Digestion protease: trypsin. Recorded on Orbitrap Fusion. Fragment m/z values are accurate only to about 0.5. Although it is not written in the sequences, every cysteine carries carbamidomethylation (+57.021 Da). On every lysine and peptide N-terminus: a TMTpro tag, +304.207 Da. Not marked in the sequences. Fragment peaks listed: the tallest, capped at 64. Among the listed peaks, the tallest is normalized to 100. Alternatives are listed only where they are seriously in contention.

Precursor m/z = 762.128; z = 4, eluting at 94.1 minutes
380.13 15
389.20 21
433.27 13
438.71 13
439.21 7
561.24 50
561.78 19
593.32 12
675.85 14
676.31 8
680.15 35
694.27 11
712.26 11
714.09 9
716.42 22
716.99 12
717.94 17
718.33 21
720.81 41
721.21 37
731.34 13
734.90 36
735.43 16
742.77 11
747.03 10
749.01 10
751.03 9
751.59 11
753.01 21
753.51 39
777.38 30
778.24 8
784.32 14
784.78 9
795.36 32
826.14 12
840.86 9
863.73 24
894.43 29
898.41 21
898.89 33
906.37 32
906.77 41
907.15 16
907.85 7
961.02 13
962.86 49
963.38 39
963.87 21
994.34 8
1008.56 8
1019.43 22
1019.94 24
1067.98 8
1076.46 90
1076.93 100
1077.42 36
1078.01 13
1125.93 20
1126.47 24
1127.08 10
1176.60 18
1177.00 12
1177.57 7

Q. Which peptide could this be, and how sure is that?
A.
1. QCTTVNLEDLVVAHHEMGHIQYF - very strong, 99%

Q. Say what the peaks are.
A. 734.90 y12++, 784.32 y13++, 840.86 y14++, 561.24 y14+++, 898.89 y15++, 962.86 y16++, 1019.94 y17++, 680.15 y17+++, 1076.93 y18++, 1126.47 y19++, 1176.60 y20++, 433.27 b1, 593.32 b2, 694.27 b3, 795.36 b4, 894.43 b5, 1008.56 b6, 906.77 b21+++, 961.02 b22+++, 439.21 y3-H2O, 777.38 b4-H2O, 676.31 b3-H2O or y11-H2O++, 778.24 b4-H2O 13C

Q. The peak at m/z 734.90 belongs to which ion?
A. Peak m/z 734.90 -> y12++: the last 12 residues (VAHHEMGHIQYF), charge 2+.

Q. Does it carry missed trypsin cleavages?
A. None.